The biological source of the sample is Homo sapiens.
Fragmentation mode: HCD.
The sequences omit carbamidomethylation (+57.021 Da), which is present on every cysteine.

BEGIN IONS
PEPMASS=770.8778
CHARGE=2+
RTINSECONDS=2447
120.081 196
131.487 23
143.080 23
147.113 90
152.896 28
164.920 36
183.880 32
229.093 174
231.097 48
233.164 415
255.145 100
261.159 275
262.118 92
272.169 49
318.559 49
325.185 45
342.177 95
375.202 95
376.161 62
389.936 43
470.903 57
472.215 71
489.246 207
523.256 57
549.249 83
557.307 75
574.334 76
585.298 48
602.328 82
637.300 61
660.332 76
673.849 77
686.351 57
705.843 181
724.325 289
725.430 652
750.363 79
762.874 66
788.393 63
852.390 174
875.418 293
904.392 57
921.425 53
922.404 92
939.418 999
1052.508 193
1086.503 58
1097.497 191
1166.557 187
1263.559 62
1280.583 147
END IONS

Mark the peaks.
147.113 (y1), 523.256 (y4), 637.300 (y5), 724.325 (y6), 852.390 (y7), 939.418 (y8), 1052.508 (y9), 1166.557 (y10), 1280.583 (y11), 261.159 (b2), 375.202 (b3), 489.246 (b4), 602.328 (b5), 660.332 (y6-CH4SO), 788.393 (y7-CH4SO), 875.418 (y8-CH4SO), 921.425 (y8-H2O), 922.404 (y8-NH3), 1263.559 (y11-NH3), 472.215 (b4-NH3), 585.298 (b5-NH3), 233.164 (a2), 574.334 (a5), 229.093 (internal-NN), 262.118 (internal-FN), 342.177 (internal-NNL), 376.161 (internal-FNN), 120.081 (imm F)

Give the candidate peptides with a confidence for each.
IFNNLSQSNM[Oxidation]TQK
Assignment confidence: almost certain, 99%
Other candidates: nothing close

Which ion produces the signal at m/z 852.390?
m/z 852.390 = y7; the last 7 residues (QSNMTQK), charge 1+.